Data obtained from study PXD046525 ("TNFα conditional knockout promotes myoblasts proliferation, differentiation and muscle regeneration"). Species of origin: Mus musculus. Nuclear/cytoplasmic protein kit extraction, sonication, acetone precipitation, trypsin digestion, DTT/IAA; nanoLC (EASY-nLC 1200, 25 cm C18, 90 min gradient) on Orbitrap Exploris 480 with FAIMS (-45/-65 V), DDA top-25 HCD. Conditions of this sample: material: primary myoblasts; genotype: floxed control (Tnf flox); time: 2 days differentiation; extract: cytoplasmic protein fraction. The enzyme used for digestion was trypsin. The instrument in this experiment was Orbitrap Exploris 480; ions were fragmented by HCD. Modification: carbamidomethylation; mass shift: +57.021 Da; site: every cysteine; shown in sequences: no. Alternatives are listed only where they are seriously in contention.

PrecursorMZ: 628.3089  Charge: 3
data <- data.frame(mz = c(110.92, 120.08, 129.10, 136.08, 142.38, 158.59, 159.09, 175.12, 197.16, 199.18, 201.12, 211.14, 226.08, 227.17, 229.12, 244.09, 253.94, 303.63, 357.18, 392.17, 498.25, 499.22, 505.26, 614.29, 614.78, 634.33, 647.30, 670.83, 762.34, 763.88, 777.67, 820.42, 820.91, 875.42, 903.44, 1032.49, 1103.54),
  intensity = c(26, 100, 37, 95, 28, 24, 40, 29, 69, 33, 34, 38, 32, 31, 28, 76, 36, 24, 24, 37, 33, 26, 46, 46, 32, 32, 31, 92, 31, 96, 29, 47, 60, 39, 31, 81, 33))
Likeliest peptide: ENLWLNLTDGSILCGR with a sodium ion in place of a proton (+21.982 Da); the site is not settled
Match probability: 0.40
Next best: none close
Annotation: 175.12 is y(1), 392.17 is y(3), 505.26 is y(4), 614.29 is y(11)++, 670.83 is y(12)++, 763.88 is y(13)++, 820.42 is y(14)++, 244.09 is b(2), 357.18 is b(3), 226.08 is b(2)-H2O, 159.09 is W immonium